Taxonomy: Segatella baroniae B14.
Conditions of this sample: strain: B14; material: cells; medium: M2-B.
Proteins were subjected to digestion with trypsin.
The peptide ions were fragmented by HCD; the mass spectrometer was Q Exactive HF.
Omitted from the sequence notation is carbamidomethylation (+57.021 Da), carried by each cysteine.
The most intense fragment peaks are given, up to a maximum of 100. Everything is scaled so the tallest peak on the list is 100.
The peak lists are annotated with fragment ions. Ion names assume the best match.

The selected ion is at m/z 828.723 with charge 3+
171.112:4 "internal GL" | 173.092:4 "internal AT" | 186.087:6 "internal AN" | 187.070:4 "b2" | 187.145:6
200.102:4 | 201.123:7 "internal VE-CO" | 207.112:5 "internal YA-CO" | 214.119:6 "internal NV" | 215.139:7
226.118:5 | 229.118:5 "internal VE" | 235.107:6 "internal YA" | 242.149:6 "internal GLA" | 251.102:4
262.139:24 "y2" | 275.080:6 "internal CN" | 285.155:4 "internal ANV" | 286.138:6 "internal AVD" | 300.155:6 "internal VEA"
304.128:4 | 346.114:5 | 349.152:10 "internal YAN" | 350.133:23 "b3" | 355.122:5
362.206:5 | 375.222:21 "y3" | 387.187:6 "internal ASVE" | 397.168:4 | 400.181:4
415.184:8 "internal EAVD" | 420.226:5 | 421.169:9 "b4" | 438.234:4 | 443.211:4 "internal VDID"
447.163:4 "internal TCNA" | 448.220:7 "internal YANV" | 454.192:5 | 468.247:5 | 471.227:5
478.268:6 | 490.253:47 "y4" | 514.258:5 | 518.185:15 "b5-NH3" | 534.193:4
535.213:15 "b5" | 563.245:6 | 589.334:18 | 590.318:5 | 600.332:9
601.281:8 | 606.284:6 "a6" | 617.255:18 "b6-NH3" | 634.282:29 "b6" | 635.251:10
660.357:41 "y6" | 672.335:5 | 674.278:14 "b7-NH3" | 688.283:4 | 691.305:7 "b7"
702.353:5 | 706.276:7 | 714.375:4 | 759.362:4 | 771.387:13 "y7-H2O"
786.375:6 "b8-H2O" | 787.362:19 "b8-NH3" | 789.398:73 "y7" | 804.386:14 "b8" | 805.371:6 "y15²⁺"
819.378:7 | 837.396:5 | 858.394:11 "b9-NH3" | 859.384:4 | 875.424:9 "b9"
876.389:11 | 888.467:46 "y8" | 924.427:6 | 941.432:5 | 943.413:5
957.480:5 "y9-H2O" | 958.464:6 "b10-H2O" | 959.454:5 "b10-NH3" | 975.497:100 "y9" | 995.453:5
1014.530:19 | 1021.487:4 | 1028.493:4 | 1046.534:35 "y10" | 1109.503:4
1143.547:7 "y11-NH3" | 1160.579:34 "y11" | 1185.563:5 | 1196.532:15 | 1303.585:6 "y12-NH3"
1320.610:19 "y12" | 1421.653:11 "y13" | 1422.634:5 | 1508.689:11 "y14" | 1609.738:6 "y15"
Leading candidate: ADYANVGLATSTCNASVEAVDIDK
Certainty: 99%
PTMs: only the fixed ones | Chemical formula: C103H166N28O41S | Explained intensity: 74% | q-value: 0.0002 | Observed mass: 2483.147 Da | Stretches of unproven order: A1-D2, A19-V20, D23-K24